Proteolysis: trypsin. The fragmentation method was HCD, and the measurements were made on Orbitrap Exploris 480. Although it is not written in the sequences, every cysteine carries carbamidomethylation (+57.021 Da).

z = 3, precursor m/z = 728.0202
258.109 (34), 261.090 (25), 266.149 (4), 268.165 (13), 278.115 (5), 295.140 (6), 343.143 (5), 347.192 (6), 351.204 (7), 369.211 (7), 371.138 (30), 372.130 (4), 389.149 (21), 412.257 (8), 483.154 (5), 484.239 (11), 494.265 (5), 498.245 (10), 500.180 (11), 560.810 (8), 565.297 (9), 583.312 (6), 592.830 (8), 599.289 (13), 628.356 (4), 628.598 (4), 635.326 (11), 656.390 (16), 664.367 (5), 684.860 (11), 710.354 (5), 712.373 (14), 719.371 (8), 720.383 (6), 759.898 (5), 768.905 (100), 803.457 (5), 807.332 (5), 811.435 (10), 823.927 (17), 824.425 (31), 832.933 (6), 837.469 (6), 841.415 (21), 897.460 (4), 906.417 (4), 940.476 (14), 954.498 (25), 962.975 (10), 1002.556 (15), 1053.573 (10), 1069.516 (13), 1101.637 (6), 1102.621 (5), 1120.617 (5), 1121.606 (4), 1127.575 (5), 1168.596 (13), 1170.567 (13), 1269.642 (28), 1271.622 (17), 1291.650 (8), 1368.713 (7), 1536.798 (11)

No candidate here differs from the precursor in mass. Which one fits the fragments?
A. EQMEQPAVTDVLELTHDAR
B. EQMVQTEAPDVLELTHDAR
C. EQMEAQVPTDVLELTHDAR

A - EQMEQPAVTDVLELTHDAR. Matched ions (b and y): 19 for A, 11 for B and 14 for C.

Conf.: 0.99
Peak labels:
b2 258.109
ME internal 261.090
PAV internal 268.165
PAVT internal 369.211
b3-18 371.138
b3 389.149
PAVTD internal 484.239
y4 498.245
b4-18 500.180
PAVTDV internal 583.312
y5 599.289
y11^2+ 635.326
y12^2+ 684.860
y6 712.373
y13^2+ 720.383
y14-18^2+ 759.898
y14^2+ 768.905
y15-18^2+ 823.927
y15-17^2+ 824.425
y15^2+ 832.933
y7 841.415
y16^2+ 897.460
y8 954.498
y17^2+ 962.975
y9 1053.573
y10 1168.596
y11 1269.642
y12 1368.713
y14 1536.798
Likely interfering peptide: ALTTEEFVAFAEK (2+, m/z 728.37): y3 347.192, y4 494.265, y5 565.297, y6 664.367, y7 811.435, y8 940.476, y9 1069.516, y10 1170.567, y11 1271.622